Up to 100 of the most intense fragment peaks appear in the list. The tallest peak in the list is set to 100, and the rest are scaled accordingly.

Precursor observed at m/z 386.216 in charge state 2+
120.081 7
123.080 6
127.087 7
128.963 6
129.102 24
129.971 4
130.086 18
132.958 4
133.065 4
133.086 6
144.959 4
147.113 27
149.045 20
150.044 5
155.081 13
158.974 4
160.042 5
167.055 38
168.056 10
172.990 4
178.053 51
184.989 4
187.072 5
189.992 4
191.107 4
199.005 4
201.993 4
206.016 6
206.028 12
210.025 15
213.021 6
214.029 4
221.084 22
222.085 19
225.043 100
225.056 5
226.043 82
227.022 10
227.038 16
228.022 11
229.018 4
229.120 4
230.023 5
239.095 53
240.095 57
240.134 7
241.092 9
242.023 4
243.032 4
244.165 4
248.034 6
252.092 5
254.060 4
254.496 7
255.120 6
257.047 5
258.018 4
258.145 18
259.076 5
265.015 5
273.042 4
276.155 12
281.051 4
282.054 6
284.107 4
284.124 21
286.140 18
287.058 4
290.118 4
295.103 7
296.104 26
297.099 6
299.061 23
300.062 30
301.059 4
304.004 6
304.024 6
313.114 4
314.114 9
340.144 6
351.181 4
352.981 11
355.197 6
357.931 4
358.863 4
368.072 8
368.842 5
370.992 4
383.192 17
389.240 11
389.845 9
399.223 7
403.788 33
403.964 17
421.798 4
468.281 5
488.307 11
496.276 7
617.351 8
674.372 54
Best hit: PGEVLEK (99%)
PTMs: none; Share of listed intensity explained: 21%; Backbone bonds with an ion: 6 of 6; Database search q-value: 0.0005; From protein: Major vault protein (MVP, Q14764); Residues: 101-107; Organism: Homo sapiens; Specificity: one end was not made by the enzyme; Residues whose order the peaks leave open: none
Matched peaks:
* 674.372 = y6
* 147.113 = y1
* 129.102 = y1-H2O
* 284.124 = b3
* 130.086 = y1-NH3
* 258.145 = y2-H2O
* 383.192 = b4
* 155.081 = b2
* 276.155 = y2
* 488.307 = y4
* 389.240 = y3
* 617.351 = y5
* 496.276 = b5
* 127.087 = a2
* 355.197 = a4
* 468.281 = a5

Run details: Species of origin: Homo sapiens. Single oocytes lysed in RapiGest, reduced with DTT, alkylated with iodoacetamide, digested with trypsin, desalted on StageTips; label-free LC-MS/MS on a Q Exactive HF. Recorded for this sample: material: oocyte (single cell); time: metaphase II; treatment: in vitro maturation. The peptides come from proteins digested with trypsin. Run on Q Exactive HF, fragmented with HCD.